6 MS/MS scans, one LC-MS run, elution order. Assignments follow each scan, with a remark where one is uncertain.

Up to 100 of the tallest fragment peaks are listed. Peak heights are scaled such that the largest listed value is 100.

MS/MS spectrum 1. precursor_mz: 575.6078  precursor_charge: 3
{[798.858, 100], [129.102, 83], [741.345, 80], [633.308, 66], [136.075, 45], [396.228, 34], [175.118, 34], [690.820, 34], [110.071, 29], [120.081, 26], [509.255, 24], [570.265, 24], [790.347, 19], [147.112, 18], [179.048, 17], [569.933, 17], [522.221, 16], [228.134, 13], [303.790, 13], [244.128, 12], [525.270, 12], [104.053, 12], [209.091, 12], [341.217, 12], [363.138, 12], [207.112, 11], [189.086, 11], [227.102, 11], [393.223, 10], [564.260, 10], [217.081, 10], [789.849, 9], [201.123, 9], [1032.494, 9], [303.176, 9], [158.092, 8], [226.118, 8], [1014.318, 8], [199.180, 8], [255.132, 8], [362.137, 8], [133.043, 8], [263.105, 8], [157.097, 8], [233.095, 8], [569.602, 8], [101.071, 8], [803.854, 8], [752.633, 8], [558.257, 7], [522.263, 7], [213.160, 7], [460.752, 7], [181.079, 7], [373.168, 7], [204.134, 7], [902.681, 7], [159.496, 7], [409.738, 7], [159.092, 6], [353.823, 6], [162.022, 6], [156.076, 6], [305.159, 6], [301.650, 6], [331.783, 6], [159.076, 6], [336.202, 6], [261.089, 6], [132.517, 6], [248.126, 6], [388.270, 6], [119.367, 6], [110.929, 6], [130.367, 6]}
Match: unassigned

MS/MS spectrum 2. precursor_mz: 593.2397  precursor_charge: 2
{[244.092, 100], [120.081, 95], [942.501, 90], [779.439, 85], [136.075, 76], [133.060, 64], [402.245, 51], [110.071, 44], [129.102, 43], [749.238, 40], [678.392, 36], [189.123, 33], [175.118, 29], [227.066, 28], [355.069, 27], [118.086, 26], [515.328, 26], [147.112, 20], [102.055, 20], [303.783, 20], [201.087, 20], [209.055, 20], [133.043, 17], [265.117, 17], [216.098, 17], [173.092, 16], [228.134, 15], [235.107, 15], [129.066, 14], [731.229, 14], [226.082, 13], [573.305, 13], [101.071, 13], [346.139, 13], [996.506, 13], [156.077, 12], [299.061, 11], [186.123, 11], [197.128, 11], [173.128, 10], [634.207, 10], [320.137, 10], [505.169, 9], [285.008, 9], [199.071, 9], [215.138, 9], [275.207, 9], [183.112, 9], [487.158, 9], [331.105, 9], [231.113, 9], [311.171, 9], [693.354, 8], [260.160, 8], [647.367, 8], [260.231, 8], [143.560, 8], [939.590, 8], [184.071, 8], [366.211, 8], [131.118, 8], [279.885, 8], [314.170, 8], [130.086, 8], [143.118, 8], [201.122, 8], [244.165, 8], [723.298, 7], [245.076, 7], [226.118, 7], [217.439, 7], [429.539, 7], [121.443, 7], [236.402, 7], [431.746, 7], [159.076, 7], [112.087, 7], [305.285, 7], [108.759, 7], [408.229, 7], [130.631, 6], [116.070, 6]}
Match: no peptide assigned

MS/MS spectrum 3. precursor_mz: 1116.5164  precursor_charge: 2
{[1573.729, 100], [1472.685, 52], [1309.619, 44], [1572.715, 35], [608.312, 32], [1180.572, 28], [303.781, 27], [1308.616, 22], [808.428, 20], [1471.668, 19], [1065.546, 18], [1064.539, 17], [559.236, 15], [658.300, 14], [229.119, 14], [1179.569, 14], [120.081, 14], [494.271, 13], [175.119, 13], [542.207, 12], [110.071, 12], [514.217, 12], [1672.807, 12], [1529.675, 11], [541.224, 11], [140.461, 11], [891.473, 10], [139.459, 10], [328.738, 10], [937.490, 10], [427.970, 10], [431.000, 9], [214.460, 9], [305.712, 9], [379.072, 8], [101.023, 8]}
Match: no reliable match

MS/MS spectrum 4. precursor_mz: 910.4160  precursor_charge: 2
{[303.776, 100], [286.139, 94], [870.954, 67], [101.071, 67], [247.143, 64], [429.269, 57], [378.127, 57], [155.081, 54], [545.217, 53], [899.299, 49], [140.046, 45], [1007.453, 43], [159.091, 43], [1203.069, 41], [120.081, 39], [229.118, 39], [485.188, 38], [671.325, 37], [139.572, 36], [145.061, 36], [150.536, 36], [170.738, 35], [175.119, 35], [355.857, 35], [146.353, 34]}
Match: no reliable match

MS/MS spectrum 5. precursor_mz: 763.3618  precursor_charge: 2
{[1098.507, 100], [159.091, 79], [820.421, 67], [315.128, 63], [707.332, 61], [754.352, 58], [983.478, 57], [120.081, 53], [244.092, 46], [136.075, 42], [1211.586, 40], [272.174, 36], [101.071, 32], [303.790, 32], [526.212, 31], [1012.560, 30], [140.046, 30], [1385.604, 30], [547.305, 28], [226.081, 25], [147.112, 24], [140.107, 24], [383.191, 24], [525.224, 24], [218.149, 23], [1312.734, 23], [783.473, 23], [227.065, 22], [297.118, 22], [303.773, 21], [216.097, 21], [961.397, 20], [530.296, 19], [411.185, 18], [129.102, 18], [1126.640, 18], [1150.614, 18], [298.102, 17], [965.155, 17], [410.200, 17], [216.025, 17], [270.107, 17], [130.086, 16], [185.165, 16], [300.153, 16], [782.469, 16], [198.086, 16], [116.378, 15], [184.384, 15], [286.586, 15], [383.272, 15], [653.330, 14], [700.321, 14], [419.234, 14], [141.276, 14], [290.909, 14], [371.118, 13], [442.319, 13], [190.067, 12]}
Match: no reliable match

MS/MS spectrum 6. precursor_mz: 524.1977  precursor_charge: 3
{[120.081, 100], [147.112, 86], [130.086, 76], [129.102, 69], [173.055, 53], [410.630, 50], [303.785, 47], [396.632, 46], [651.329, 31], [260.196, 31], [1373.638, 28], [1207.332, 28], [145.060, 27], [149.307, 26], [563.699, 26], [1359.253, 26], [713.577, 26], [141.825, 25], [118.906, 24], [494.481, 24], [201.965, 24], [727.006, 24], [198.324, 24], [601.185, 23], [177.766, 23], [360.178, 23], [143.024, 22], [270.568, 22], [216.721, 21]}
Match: no peptide assigned

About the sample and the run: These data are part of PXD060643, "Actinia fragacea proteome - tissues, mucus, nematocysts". The sample was prepared from Actinia fragacea. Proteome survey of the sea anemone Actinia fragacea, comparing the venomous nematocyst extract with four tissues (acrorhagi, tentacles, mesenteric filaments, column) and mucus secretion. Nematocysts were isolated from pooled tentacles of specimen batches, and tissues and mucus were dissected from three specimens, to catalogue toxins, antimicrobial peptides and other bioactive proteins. SDT lysis with sonication (tissues homogenised), FASP with trypsin digestion, C18 desalting; nano-LC-MS/MS on PepMap C18 column, Q Exactive HF, positive mode, data-dependent top-15 acquisition. Digestion enzyme: trypsin. The spectra come from Q Exactive HF, and fragmentation was by HCD.